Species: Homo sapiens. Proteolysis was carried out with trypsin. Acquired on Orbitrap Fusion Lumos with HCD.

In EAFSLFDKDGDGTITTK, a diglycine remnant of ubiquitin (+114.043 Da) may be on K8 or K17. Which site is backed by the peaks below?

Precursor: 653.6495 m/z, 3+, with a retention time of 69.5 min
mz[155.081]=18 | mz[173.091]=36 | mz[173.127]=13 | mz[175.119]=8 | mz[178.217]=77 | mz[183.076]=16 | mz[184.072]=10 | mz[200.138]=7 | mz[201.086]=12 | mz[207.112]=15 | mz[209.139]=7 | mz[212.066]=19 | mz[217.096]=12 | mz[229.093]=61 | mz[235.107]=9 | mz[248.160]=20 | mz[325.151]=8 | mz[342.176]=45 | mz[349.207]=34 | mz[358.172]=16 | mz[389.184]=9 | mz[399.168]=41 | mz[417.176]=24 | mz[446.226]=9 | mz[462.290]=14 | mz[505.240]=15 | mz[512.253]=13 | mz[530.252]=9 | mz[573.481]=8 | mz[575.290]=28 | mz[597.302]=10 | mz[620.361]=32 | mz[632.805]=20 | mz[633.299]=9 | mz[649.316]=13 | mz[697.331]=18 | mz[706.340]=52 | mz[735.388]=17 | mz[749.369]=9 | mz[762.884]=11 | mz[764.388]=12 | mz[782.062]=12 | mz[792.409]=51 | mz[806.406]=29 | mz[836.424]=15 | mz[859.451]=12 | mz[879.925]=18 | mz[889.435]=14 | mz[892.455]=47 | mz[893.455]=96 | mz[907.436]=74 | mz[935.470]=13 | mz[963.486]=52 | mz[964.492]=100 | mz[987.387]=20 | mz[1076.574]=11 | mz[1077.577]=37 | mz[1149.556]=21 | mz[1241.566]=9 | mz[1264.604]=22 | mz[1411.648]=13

The site turns out to be K8: EAFSLFDK[+114.0429]DGDGTITTK. The ion evidence from y3 at 349.207, y8 at 792.409 and y9 at 907.436 matches a modified K8 and not a modification on K17.

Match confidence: high, 99%
What each peak is: 248.160 is y2, 349.207 is y3, 462.290 is y4, 620.361 is y6, 735.388 is y7, 792.409 is y8, 907.436 is y9, 1149.556 is y10, 575.290 is y10++, 1264.604 is y11, 632.805 is y11++, 1411.648 is y12, 706.340 is y12++, 762.884 is y13++, 806.406 is y14++, 879.925 is y15++, 201.086 is b2, 889.435 is y9-H2O, 697.331 is y12-H2O++, 183.076 is b2-H2O, 417.176 is b4-H2O, 530.252 is b5-H2O, 173.091 is a2, 505.240 is int. FDK[+114.0429]